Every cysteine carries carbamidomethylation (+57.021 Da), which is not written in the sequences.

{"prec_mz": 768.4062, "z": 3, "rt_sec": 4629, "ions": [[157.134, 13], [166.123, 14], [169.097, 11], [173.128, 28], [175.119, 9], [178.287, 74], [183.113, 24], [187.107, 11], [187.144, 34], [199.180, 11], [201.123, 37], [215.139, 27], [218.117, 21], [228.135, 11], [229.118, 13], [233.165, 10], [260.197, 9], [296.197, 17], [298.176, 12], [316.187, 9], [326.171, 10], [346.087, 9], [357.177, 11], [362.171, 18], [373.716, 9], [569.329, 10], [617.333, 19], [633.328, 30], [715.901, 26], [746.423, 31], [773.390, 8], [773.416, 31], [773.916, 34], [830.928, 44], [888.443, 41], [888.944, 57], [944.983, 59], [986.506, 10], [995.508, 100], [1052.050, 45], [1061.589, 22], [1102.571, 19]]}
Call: VTITLDDDLLETLDSLSQRR (very high)
Theoretical neutral mass: 2302.2016 Da
Explained intensity: 70%
Species: Escherichia coli
Precursor neutral mass: 2302.197 Da
Order not fixed by the main ion series: L10-D14, S15-R19
Assignments: 173.13 (a2), 175.12 (y1), 183.11 (b2-H2O), 187.14 (int(TI-CO)), 201.12 (b2), 215.14 (int(TI)), 229.12 (int(LD)), 296.20 (b3-H2O), 298.18 (int(TIT-H2O)), 316.19 (int(TIT)), 346.09 (int(DDD)), 373.72 (y6++), 715.90 (y12++), 746.42 (y6), 773.42 (y13++), 773.92 (y13++ isotope), 830.93 (y14++), 888.44 (y15++), 888.94 (y15++ isotope), 944.98 (y16++), 986.51 (b9), 995.51 (y17++), 1052.05 (y18++), 1102.57 (y19++)

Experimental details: The sample was sourced from Escherichia coli. Conditions of this sample: run type: fraction series; strain: K12; material: affinity pull-down eluate from cell lysate; genotype: SPA-tagged yacL; treatment: anti-FLAG pull-down, bait YacL; extract: sulfo-SDA crosslinked tryptic peptides, peptide size exclusion fraction; fraction: SEC fraction 08. Protein digestion was performed with trypsin. Acquisition was done on Orbitrap Fusion Lumos.